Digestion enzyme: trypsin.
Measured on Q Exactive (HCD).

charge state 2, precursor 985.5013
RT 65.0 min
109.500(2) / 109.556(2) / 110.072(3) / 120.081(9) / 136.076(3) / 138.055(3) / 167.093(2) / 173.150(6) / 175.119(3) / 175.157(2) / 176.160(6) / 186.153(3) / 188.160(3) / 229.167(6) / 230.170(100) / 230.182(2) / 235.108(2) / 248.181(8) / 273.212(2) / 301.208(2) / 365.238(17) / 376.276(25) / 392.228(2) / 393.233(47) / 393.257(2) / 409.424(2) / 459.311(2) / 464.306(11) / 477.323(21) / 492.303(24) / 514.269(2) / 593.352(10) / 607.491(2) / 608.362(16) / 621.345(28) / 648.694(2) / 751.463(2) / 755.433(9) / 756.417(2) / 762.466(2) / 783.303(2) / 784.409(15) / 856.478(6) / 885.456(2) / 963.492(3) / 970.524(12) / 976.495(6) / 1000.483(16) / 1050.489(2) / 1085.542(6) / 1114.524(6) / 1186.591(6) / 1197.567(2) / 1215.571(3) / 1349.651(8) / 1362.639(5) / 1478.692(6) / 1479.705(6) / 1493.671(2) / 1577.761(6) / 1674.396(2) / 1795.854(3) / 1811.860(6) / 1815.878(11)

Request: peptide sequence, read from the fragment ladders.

The precursor has m/z 985.5013 and charge 2+, which gives a neutral mass of 1968.988 Da.

y series read C-terminus first; origin at water plus a proton (19.018):
y1 376.276: +357.258 = K(+229.16)
y2 477.323: +101.047 = T
y3 608.362: +131.039 = M
y4 755.433: +147.071 = F
y5 856.478: +101.045 = T
y6 970.524: +114.046 = N
y7 1085.542: +115.018 = D
y8 1186.591: +101.049 = T
y9 1349.651: +163.060 = Y
y10 1478.692: +129.041 = E
y11 1577.761: +99.069 = V
MH+ - last y ion: 392.23 = Y with the terminal +229.16

The b series is read from the N-terminus and starts from a proton (1.007):
b1 393.233: +392.226 = Y with the terminal +229.16
b2 492.303: +99.070 = V
b3 621.345: +129.042 = E
b4 784.409: +163.064 = Y
b5 885.456: +101.047 = T
b6 1000.483: +115.027 = D
b7 1114.524: +114.041 = N
b8 1215.571: +101.047 = T
b9 1362.639: +147.068 = F
b10 1493.671: +131.032 = M
Spacing between the final b ion and MH+ minus water: 458.31 = tentatively K(+229.16) + T, order unknown

The assignment is [TMT6plex]-YVEYTDNTFMTK[TMT6plex], and calculation gives its mass as 1968.991 Da.

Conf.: near certain, 99%
Ions assigned:
| m/z | ion |
|---|---|
| 230.170 | cleaved tag |
| 393.233 | b1 |
| 621.345 | b3 |
| 376.276 | y1 |
| 492.303 | b2 |
| 477.323 | y2 |
| 365.238 | a1 |
| 608.362 | y3 |
| 1000.483 | b6 |
| 784.409 | b4 |
| 970.524 | y6 |
| 464.306 | a2 |
| 593.352 | a3 |
| 755.433 | y4 |
| 120.081 | imm(F) |
| 1349.651 | y9 |
| 856.478 | y5 |
| 1577.761 | y11 |
| 1085.542 | y7 |
| 1114.524 | b7 |
| 976.495 | precursor-H2O(2+) |
| 1186.591 | y8 |
| 1479.705 | y10 13C |
| 1478.692 | y10 |
| 1362.639 | b9 |
| 136.076 | imm(Y) |
| 1215.571 | b8 |
| 1493.671 | b10 |
| 1197.567 | b8-H2O |
| 756.417 | a4 |
| 459.311 | y2-H2O |
| 885.456 | b5 |